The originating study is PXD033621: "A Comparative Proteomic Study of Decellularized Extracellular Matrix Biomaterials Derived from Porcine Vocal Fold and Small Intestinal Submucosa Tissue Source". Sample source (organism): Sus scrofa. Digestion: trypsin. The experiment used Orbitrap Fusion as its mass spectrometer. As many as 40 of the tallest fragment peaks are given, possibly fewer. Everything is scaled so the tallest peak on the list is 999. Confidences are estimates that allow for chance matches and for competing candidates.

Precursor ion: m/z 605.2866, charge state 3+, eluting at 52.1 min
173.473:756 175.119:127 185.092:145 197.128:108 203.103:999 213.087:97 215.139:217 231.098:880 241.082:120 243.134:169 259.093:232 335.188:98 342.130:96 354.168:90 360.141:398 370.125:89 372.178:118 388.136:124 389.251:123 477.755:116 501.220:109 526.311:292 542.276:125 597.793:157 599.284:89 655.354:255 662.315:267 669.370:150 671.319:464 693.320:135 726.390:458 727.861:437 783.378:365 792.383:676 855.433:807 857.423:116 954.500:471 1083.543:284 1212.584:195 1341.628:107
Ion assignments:
y1 175.119
internal TL-H2O 197.128
a2 203.103
b2-H2O 213.087
internal TL 215.139
b2 231.098
internal EE-H2O 241.082
internal EL 243.134
internal EE 259.093
b3-H2O 342.130
internal EEL-H2O 354.168
b3 360.141
internal EEE-H2O 370.125
internal EEL 372.178
internal EEE 388.136
y3 389.251
y8++ 477.755
internal EELE 501.220
y4 526.311
y9++ 542.276
y10-H2O++ 597.793
p-H2O+++ 599.284
y5 655.354
y11-H2O++ 662.315
y11++ 671.319
y6 726.390
y12++ 727.861
y13-H2O++ 783.378
y13++ 792.383
y7 855.433
y8 954.500
y9 1083.543
y10 1212.584
y11 1341.628
Top hit: TEELEEEVEAEHTLR (99%)
Molecular formula: C75H120N20O32 | Calculated monoisotopic mass: 1812.8378 Da | Precursor mass error: +0.1 ppm | Explained intensity: 87% | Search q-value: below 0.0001